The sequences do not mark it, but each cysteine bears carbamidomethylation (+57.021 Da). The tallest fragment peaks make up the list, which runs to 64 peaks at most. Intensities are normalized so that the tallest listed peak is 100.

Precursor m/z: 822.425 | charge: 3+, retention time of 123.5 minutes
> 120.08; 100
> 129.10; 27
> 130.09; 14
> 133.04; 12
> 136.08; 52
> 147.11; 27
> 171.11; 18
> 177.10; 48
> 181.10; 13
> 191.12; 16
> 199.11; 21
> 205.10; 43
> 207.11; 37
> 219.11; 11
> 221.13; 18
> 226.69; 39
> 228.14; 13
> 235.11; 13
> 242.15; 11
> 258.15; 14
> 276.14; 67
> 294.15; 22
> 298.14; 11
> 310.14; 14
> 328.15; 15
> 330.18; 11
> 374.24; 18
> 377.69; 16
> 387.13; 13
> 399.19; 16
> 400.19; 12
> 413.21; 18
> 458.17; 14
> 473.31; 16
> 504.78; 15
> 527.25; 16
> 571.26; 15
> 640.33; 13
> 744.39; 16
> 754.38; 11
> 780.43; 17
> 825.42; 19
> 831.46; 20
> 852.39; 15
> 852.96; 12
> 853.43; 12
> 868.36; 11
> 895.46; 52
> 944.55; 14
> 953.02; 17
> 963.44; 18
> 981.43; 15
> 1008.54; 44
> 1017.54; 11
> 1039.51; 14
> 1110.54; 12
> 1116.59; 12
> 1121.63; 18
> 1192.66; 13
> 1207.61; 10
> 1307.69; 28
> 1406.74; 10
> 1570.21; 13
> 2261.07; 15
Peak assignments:
  136.08 Y immonium
  895.46 y(8)
  1008.54 y(9)
  207.11 a(2)
  1307.69 y(12)
  129.10 y(1)-H2O
  147.11 y(1)
  831.46 y(8)-CH4SO
  1121.63 y(10)
  780.43 y(7)
  527.25 int PTEAQ
  399.19 int APTE
  744.39 y(21)^3
  328.15 int PTE
  504.78 y(9)^2
  310.14 int PTE-H2O
  944.55 y(9)-CH4SO
  130.09 y(1)-NH3
  1192.66 y(11)
  640.33 int PTEAQL
  235.11 b(2)
  400.19 int NAVD
  852.96 y(16)^2
Best hit: YAPTEAQLNAVDALIDSM[+15.9949]SLAKK (prob. 90%)
Calculated mass: 2464.2519 Da; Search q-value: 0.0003; Organism: Homo sapiens; Observed mass: 2464.253 Da; Residues the ladder does not order: Y1-A2, P3-Q7, L8-V11, S17-K22

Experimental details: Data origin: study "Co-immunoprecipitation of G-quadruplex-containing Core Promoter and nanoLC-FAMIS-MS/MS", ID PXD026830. Sample organism: Homo sapiens. Experimental condition: strain: HEK293T; material: nuclear extract; extract: pull-down with biotinylated G4-containing core promoter DNA; treatment: TMPyP4; dose: 20 µM. The proteins underwent trypsin digestion. MS instrument: Orbitrap Exploris 480 | fragmentation: HCD.